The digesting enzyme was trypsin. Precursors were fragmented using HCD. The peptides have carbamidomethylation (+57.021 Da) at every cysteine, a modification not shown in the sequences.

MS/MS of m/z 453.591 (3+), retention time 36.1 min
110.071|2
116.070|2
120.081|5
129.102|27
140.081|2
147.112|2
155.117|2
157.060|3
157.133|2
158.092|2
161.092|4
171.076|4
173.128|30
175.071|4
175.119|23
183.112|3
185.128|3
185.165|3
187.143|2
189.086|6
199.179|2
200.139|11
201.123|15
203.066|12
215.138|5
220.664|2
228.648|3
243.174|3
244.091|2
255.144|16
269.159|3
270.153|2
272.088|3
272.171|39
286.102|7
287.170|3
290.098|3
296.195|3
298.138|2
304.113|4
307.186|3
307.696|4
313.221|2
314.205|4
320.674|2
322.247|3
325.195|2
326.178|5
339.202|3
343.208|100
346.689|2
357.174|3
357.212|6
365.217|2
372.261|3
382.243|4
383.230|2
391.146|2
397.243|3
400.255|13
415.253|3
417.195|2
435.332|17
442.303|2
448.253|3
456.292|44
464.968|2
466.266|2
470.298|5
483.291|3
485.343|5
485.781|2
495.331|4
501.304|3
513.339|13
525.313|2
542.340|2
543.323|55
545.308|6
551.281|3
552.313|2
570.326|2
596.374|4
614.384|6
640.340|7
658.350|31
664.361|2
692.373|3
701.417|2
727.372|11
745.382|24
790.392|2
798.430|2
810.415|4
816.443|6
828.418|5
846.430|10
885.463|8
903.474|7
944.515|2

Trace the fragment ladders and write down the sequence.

The precursor has m/z 453.591 and charge 3+, which gives a neutral mass of 1357.751 Da.

The y-ion series, read from the C-terminus, with a start of 19.018 (water plus a proton):
y1 175.119: +156.101 = R
y2 272.171: +97.052 = P
y3 343.208: +71.037 = A
y4 456.292: +113.084 = L/I
y5 543.323: +87.031 = S
y6 658.350: +115.027 = D
y7 745.382: +87.032 = S
y8 846.430: +101.048 = T
Intact peptide (MH+) less the final y ion: 512.33 = an unresolved gap

b series, N-terminal end first, starting from the mass of a proton (1.007):
b2 200.139: +199.132 = a gap, perhaps A + K
b3 287.170: +87.031 = S
b4 400.255: +113.085 = L/I
b5 513.339: +113.084 = L/I
b6 614.384: +101.045 = T
b7 701.417: +87.033 = S
b8 816.443: +115.026 = D
b9 903.474: +87.031 = S

So far the sequence reads {199.132}SLLTSDSLAPR, with masses in place of the unread parts. L = Leu or Ile.

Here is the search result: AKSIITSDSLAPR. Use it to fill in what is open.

199.132 Da is AK, whose residues add up to 199.132.
The whole peptide comes to 1357.757 Da, against 1357.751 measured.

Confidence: 0.98
Peak assignments:
* 157.133 = int(LA-CO)
* 158.092 = y1-NH3
* 161.092 = int(TS-CO)
* 171.076 = int(TS-H2O)
* 173.128 = int(SI-CO)
* 175.071 = int(SD-CO)
* 175.119 = y1
* 183.112 = b2-NH3
* 185.128 = int(LA)
* 187.143 = int(IT-CO)
* 189.086 = int(TS)
* 200.139 = b2
* 201.123 = int(SI)
* 203.066 = int(SD)
* 215.138 = int(IT)
* 228.648 = y4++
* 255.144 = y2-NH3
* 269.159 = b3-H2O
* 272.088 = int(SDS-H2O)
* 272.171 = y2
* 286.102 = int(TSD-H2O)
* 287.170 = b3
* 290.098 = int(SDS)
* 296.195 = int(SII-H2O)
* 304.113 = int(TSD)
* 307.696 = b6++
* 314.205 = int(SII)
* 320.674 = y6-H2O++
* 325.195 = y3-H2O
* 326.178 = y3-NH3
* 343.208 = y3
* 372.261 = a4
* 382.243 = b4-H2O
* 383.230 = b4-NH3
* 391.146 = int(TSDS)
* 400.255 = b4
* 415.253 = int(SIIT)
* 417.195 = int(ITSD)
* 442.303 = int(KSII)
* 456.292 = y4
* 485.343 = a5
* 495.331 = b5-H2O
* 513.339 = b5
* 525.313 = y5-H2O
* 543.323 = y5
* 596.374 = b6-H2O
* 614.384 = b6
* 640.340 = y6-H2O
* 658.350 = y6
* 701.417 = b7
* 727.372 = y7-H2O
* 745.382 = y7
* 798.430 = b8-H2O
* 816.443 = b8
* 828.418 = y8-H2O
* 846.430 = y8
* 885.463 = b9-H2O
* 903.474 = b9